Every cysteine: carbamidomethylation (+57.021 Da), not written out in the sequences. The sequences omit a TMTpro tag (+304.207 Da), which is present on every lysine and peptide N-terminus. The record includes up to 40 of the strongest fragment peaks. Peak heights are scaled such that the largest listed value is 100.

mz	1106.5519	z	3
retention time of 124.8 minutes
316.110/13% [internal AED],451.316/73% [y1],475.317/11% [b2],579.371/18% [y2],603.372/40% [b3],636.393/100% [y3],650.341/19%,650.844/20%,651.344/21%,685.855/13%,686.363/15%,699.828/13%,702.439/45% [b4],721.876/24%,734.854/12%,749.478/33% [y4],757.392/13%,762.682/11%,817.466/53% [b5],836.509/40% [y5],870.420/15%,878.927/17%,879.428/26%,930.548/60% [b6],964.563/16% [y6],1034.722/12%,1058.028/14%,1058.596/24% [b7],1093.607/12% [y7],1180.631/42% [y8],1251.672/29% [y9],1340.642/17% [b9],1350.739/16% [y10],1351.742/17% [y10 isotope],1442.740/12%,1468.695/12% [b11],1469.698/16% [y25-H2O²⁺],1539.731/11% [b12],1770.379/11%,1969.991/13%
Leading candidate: GLQVDLQS[Phospho]DGAAAEDIVASEQSLGQK
Estimated probability: 99%
Modifications: phosphorylation on S8
Monoisotopic mass: 3316.6685 Da
Error: -10.4 ppm
Cleavages seen: 19 of 25
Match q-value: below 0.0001
Source protein: DNA replication licensing factor MCM4 (MCM4, P33991)
Location: 124-149
Taxon: Homo sapiens
Measured neutral mass: 3316.634 Da

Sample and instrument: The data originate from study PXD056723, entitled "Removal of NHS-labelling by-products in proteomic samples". Species in the dataset: Homo sapiens and Bos taurus. Sample details: strain: Expi293; material: cell line tryptic peptides; treatment: pooled quench conditions; extract: phosphopeptide enriched (Zr IMAC); pooled channels: Tris, hydroxylamine, methylamine quench. The protein sample was treated with trypsin for digestion. How were the spectra acquired? On Orbitrap Ascend, using HCD.